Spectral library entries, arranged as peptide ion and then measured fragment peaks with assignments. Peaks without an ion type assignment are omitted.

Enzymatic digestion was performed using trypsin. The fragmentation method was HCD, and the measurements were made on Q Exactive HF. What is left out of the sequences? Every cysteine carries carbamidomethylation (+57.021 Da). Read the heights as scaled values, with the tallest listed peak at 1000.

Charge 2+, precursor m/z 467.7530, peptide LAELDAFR
```
120.08 ... 943 <imm. F>
157.13 ... 775 <a(2)>
175.12 ... 370 <y(1)>
185.13 ... 519 <b(2)>
393.22 ... 507 <y(3)>
508.25 ... 443 <y(4)>
621.33 ... 495 <y(5)>
750.38 ... 1000 <y(6)>
821.41 ... 783 <y(7)>
```
ID confidence: confident

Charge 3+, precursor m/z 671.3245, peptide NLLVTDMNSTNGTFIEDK
```
104.05 ... 88 <imm. M>
120.08 ... 217 <imm. F>
129.10 ... 157 <y(1)-H2O>
130.09 ... 128 <y(1)-NH3>
147.11 ... 180 <y(1)>
183.11 ... 147 <int. VT-H2O>
185.16 ... 181 <int. LV-CO>
200.14 ... 1000 <a(2)>
201.12 ... 120 <int. VT>
213.16 ... 107 <int. LV>
217.08 ... 91 <int. TD>
228.13 ... 368 <b(2)>
246.09 ... 54 <int. MN>
261.16 ... 52 <int. FI>
262.14 ... 241 <y(2)>
316.15 ... 99 <int. VTD>
341.22 ... 379 <b(3)>
373.17 ... 151 <y(3)-H2O>
391.18 ... 146 <y(3)>
504.27 ... 144 <y(4)>
651.33 ... 167 <y(5)>
752.37 ... 60 <y(6)>
809.40 ... 174 <y(7)>
906.42 ... 72 <y(8)-NH3>
923.44 ... 199 <y(8)>
1024.48 ... 93 <y(9)>
1111.51 ... 84 <y(10)>
```
ID confidence: confident